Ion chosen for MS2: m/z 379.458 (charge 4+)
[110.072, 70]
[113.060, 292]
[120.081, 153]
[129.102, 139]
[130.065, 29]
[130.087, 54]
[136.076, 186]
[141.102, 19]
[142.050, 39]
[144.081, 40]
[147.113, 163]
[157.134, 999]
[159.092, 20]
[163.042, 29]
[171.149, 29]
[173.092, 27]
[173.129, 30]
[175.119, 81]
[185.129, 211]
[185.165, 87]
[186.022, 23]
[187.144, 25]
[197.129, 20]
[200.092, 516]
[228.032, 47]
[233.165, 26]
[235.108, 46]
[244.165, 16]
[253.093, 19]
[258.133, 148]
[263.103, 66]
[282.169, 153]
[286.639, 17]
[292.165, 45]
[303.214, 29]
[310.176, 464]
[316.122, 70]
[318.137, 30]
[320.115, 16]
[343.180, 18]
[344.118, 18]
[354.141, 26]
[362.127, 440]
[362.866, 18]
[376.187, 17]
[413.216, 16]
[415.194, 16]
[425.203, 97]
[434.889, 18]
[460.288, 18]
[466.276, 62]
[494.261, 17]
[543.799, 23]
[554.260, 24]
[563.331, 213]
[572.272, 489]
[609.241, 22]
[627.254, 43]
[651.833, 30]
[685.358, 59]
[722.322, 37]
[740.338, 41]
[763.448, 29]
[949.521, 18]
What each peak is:
y1 175.119
y2 303.214
y3 466.276
y4 563.331
y4++ 282.169
y6 763.448
y7 949.521
y8++ 543.799
y8+++ 362.866
y10++ 651.833
y10+++ 434.889
a2 185.165
imm. H 110.072
imm. Y 136.076
imm. W 159.092
Call: VLTDHWSIPYKR 99%
Modified residues: none
Elemental formula: C71H107N19O18
Bonds covered: 8 of 11
Organism: Homo sapiens
Neutral mass: 1513.803 Da
Residues whose order the peaks leave open: V1-L2, T3-D4, S7-I8

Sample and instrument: The sample under study is from Homo sapiens. Sample details: strain: HEK293; material: cell lysate; extract: GFP-Trap affinity pull-down. Peptides were generated by digestion with trypsin. Instrument: Q Exactive HF-X (fragmentation by HCD).